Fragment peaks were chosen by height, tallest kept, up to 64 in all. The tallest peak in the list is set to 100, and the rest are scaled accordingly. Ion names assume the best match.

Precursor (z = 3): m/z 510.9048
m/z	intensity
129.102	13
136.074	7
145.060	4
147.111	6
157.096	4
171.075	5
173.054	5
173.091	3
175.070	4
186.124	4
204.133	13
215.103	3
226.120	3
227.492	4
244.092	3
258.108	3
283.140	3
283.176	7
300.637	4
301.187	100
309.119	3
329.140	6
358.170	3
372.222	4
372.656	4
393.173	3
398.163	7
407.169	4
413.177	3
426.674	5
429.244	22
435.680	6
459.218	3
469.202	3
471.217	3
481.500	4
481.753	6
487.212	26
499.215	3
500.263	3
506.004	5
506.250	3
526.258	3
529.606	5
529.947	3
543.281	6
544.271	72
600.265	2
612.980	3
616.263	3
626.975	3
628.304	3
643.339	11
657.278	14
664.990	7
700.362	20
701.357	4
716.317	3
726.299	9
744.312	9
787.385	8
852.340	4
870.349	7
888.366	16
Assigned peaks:
147.111: y1
204.133: y2
301.187: y3
372.222: y4
429.244: y5
544.271: y6
643.339: y7
700.362: y8
787.385: y9
173.054: b2
358.170: b4
487.212: b5
600.265: b6
300.637: b6^2
657.278: b7
329.140: b7^2
744.312: b8
372.656: b8^2
888.366: b10
129.102: y1-H2O
186.124: y2-H2O
283.176: y3-H2O
526.258: y6-H2O
283.140: b3-H2O
171.075: b4-NH3^2
469.202: b5-H2O
726.299: b8-H2O
407.169: b9-H2O^2
870.349: b10-H2O
435.680: b10-H2O^2
145.060: a2
459.218: a5
716.317: a8
157.096: int. GV
175.070: int. SS
215.103: int. VD
226.120: int. GAP
244.092: int. DGA
258.108: int. P(+15.99)GS
Ranking:
1. GDKGEP(+15.99)GSSGVDGAPGK: 90%
Mods: oxidation on P6
Calculated monoisotopic mass: 1529.6958 Da
Backbone bonds with an ion: 14 of 16
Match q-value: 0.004
Source protein: Collagen alpha-1(III) chain (COL3A1, P04258)
Neutral mass: 1529.693 Da
Order taken from the database: G1-D2, K3-G4

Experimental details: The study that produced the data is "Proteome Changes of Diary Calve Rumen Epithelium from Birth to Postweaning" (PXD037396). Species: Bos taurus. Sample details: strain: Holstein; material: rumen epithelium. Proteins were proteolysed with trypsin. Spectra were acquired by HCD fragmentation; the instrument was Q Exactive HF.